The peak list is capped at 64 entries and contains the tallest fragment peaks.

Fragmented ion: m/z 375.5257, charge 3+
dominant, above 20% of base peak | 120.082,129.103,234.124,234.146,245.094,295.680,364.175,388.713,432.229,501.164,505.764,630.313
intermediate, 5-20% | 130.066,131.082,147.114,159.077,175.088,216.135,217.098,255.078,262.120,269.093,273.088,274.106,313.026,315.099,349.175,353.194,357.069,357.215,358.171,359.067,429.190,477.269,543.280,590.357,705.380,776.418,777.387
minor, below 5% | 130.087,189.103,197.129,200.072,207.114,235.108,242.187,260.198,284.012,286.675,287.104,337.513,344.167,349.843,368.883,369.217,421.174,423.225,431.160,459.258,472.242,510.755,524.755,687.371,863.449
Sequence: NFSADIKDSK
How sure: 0.99
Elemental formula: C48H77N13O18; Mass error: +3.8 ppm; Neutral mass: 1123.555 Da
Marked peaks:
ion	m/z
y5 2+	295.680
y7 2+	388.713
y8 2+	432.229
y2	234.146
a2	234.124
b2-NH3	245.094
immonium F	120.082
y9 2+	505.764
y1-H2O	129.103
y4	477.269
y6	705.380
y3 2+	175.088
b2	262.120
internal FS-H2O	217.098
y3	349.175
internal DIK	357.215
y6 2+	353.194
y5	590.357
internal SA-CO	131.082
y1	147.114
internal SA	159.077
internal SAD	274.106
y7	776.418
y2-H2O	216.135
internal FS-CO	207.114
y8-H2O 2+	423.225
y9 3+	337.513
internal FS	235.108
y8	863.449
internal DIKD	472.242
y5-H2O 2+	286.675
y1-NH3	130.087
y4-H2O	459.258
internal IK	242.187
y6-H2O	687.371
internal FSAD	421.174

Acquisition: In terms of species, the sample is from Homo sapiens. Fragmentation method: HCD.